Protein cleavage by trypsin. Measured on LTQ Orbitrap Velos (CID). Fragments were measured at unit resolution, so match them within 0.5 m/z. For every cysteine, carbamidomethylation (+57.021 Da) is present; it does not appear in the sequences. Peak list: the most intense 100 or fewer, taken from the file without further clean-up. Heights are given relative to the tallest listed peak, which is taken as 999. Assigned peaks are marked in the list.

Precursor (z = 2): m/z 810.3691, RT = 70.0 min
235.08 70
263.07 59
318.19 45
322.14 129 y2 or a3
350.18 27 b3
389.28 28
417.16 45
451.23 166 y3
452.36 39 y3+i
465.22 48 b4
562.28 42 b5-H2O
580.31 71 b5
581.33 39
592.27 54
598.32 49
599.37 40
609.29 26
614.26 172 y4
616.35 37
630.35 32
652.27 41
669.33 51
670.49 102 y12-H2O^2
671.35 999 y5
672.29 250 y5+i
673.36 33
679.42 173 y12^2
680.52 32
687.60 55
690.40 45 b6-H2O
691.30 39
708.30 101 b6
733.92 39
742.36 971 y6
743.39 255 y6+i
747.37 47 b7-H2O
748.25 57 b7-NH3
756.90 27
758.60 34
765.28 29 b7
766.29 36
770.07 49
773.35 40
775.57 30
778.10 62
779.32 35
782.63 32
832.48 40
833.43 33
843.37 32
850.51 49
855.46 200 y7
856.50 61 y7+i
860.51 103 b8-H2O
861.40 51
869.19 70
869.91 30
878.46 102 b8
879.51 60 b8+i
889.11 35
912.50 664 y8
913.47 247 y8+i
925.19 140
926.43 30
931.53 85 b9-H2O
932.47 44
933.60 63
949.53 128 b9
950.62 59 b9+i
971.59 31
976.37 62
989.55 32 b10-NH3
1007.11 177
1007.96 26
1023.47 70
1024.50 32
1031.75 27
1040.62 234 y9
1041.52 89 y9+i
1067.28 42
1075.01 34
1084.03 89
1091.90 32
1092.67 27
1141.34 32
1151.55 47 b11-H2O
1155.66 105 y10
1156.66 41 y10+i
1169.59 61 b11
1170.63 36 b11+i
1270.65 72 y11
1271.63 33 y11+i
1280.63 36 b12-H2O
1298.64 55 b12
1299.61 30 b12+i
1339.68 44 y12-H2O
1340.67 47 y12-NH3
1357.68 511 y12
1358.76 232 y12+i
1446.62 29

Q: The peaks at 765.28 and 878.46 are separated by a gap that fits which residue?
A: The match is leucine or isoleucine (L/I): gap 113.18, residue mass 113.08.

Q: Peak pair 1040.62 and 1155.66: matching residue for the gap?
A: The peaks are 115.04 apart, matching aspartate (D) with residue mass 115.03.

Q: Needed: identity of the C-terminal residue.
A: That is arginine (R).

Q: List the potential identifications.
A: YVSDDQGLAGYEFR (prob. 0.99)

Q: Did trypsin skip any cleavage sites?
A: None.